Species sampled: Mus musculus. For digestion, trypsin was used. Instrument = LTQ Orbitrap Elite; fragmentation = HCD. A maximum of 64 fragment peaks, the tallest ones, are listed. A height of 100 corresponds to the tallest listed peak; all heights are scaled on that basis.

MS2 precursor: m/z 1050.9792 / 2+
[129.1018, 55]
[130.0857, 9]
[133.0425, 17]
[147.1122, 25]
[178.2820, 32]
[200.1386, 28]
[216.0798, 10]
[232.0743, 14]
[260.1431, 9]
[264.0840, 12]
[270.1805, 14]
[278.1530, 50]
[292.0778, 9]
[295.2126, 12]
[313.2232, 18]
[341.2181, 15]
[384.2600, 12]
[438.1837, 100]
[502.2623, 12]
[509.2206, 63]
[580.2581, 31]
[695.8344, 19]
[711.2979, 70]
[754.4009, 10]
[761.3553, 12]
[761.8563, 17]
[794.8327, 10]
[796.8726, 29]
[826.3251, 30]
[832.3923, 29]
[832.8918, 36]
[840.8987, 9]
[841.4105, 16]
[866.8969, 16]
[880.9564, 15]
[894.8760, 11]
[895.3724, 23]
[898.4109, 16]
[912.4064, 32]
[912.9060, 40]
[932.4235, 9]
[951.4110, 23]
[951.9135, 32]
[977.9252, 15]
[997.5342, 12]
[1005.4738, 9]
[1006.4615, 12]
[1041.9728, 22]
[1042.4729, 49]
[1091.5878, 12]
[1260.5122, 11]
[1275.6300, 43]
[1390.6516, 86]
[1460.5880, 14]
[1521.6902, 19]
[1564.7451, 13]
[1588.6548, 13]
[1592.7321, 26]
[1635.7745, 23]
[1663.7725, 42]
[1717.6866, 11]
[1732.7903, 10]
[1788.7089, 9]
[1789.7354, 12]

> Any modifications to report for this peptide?
Yes, it is modified: carbamidomethylation on C16.

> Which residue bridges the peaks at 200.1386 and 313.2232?
The spacing comes out at 113.0846. That corresponds to leucine or isoleucine (L/I), residue mass 113.0841.

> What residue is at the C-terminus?
Lysine (K).

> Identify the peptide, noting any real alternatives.
AKLAEQAERYDDMAAC[+57.0215]MK [confident]

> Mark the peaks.
147.1122,y1
278.1530,y2
438.1837,y3
509.2206,y4
580.2581,y5
711.2979,y6
826.3251,y7
1260.5122,y10
1460.5880,y12
1588.6548,y13
794.8327,y13++
1717.6866,y14
894.8760,y15++
951.4110,y16++
200.1386,b2
313.2232,b3
384.2600,b4
997.5342,b9
1275.6300,b11
1390.6516,b12
695.8344,b12++
1521.6902,b13
761.3553,b13++
1592.7321,b14
796.8726,b14++
1663.7725,b15
832.3923,b15++
912.4064,b16++
977.9252,b17++
129.1018,y1-H2O
130.0857,y1-NH3
260.1431,y2-H2O
1006.4615,y17-H2O++
295.2126,b3-H2O
1564.7451,a14
1635.7745,a15
1041.9728,parent-H2O++
1042.4729,parent-NH3++
232.0743,int. AC[+57.0215]
264.0840,int. C[+57.0215]M-CO
292.0778,int. C[+57.0215]M
133.0425,imm. C(cam)
761.8563,b13++ 13C
832.8918,b15++ 13C
895.3724,y15++ 13C
912.9060,b16++ 13C
951.9135,y16++ 13C

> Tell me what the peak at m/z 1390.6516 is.
The identity of the m/z 1390.6516 peak is b12: the first 12 residues (AKLAEQAERYDD), charge 1+.

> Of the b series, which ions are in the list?
b2, b3, b4, b9, b11, b12, b13, b14, b15, b16 and b17.